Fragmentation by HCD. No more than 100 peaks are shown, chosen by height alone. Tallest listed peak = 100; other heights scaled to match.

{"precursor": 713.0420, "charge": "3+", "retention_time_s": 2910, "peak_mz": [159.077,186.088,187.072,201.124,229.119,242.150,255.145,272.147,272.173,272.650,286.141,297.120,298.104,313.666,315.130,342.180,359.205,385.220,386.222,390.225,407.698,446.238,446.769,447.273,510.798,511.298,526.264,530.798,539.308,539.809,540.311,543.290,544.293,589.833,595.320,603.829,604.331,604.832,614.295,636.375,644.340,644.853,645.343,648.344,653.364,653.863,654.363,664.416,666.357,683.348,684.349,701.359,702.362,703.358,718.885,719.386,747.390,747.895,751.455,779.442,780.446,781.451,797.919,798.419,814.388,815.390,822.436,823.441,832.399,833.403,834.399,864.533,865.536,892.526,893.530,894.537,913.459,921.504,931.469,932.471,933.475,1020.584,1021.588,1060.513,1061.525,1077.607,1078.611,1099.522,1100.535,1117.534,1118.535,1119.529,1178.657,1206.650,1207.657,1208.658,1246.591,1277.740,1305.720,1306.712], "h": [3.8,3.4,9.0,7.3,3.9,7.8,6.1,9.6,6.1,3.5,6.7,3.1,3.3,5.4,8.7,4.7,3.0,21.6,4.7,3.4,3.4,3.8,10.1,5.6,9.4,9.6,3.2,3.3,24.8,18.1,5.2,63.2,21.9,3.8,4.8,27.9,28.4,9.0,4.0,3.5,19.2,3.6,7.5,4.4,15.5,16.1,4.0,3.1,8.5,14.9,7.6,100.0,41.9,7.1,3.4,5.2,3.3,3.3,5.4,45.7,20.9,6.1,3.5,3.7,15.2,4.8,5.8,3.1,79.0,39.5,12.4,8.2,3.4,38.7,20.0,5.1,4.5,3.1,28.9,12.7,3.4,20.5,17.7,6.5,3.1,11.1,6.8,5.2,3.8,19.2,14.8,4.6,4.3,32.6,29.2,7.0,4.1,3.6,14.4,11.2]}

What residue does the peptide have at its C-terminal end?
It is arginine (R).

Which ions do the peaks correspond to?
159.077 GT internal; 186.088 QG internal; 187.072 GE internal; 201.124 a2; 229.119 b2; 242.150 LQ internal; 255.145 y2-17; 272.147 y5^2+; 272.173 y2; 272.650 y5^2+ isotope; 286.141 GEV internal; 297.120 QGE-18 internal; 313.666 y6-18^2+; 315.130 QGE internal; 342.180 y3-17; 359.205 y3; 385.220 b3; 386.222 b3 isotope; 390.225 b7^2+; 407.698 y8-18^2+; 446.238 y4; 446.769 b8^2+; 447.273 b8^2+ isotope; 510.798 b9^2+; 511.298 b9^2+ isotope; 526.264 y5-17; 530.798 b10-17^2+; 539.308 b10^2+; 539.809 b10^2+ isotope; 540.311 b10^2+ 2nd isotope; 543.290 y5; 544.293 y5 isotope; 595.320 b11-17^2+; 603.829 b11^2+; 604.331 b11^2+ isotope; 604.832 b11^2+ 2nd isotope; 614.295 y12-18^2+; 636.375 PPSLLQ internal; 644.340 y6; 644.853 b12-17^2+; 645.343 y6 isotope; 648.344 b6-18; 653.364 b12^2+; 653.863 b12^2+ isotope; 654.363 b12^2+ 2nd isotope; 666.357 b6; 683.348 y7-18; 684.349 y7-18 isotope; 701.359 y7; 702.362 y7 isotope; 703.358 y7 2nd isotope; 718.885 b13^2+; 719.386 b13^2+ isotope; 747.390 b14^2+; 747.895 b14^2+ isotope; 779.442 b7; 780.446 b7 isotope; 781.451 b7 2nd isotope; 797.919 b15^2+; 798.419 b15^2+ isotope; 814.388 y8-18; 815.390 y8-18 isotope; 832.399 y8; 833.403 y8 isotope; 834.399 y8 2nd isotope; 864.533 a8; 865.536 a8 isotope; 892.526 b8; 893.530 b8 isotope; 894.537 b8 2nd isotope; 913.459 y9-18; 931.469 y9; 932.471 y9 isotope; 933.475 y9 2nd isotope; 1020.584 b9; 1021.588 b9 isotope; 1060.513 y10; 1061.525 y10 isotope; 1077.607 b10; 1078.611 b10 isotope; 1099.522 y11-18; 1100.535 y11-18 isotope; 1117.534 y11; 1118.535 y11 isotope; 1119.529 y11 2nd isotope; 1178.657 a11; 1206.650 b11; 1207.657 b11 isotope; 1208.658 b11 2nd isotope; 1305.720 b12

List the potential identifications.
N[Deamidated]LRPPSLLQGEVMGTPSSPR
Estimated confidence: confident
Competing matches: nothing close

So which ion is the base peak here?
Peak at m/z 701.359, assigned y7: the last 7 residues (GTPSSPR), charge 1+.

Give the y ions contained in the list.
y2, y3, y4, y5, y6, y7, y8, y9, y10 and y11.